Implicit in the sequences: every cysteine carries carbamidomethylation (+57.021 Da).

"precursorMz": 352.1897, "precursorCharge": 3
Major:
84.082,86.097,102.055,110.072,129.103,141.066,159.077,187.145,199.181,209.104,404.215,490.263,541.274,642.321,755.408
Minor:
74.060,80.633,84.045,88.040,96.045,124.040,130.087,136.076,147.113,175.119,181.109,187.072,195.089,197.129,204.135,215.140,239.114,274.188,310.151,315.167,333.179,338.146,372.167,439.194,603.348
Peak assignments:
y1 147.113
y1 2+ 74.060
y2 204.135
y3 333.179
y4 404.215
y5 541.274
y6 642.321
y7 755.408
b2 187.072
y1-H2O 129.103
y1-NH3 130.087
y3-H2O 315.167
y9-H2O 2+ 490.263
a2 159.077
internal-HA-CO 181.109
internal-IT-CO 187.145
internal-IT-H2O 197.129
internal-HA 209.104
internal-IT 215.140
internal-TH 239.114
internal-THA 310.151
internal-HAE 338.146
internal-THAE 439.194
immonium E-H2O 84.045
immonium K-NH3 84.082
immonium L/I 86.097
immonium E 102.055
immonium H 110.072
Best hit: GEIITHAEGK (prob. 0.99)
Modified residues: none
Monoisotopic mass: 1053.5455 Da
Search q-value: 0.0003
From protein: 5'-nucleotidase SurE (surE, A0A0B7GWE1)
Residues: 186-195
Order taken from the database: G1-E2

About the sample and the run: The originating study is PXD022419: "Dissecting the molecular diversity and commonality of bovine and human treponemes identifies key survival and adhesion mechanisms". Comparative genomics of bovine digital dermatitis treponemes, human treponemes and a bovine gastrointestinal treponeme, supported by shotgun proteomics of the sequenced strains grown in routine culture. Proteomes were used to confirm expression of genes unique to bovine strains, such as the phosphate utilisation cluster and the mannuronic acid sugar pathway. Conditions of this sample: organism: Treponema phagedenis; material: cell pellet. The protein sample was treated with trypsin for digestion. Recorded on Q Exactive.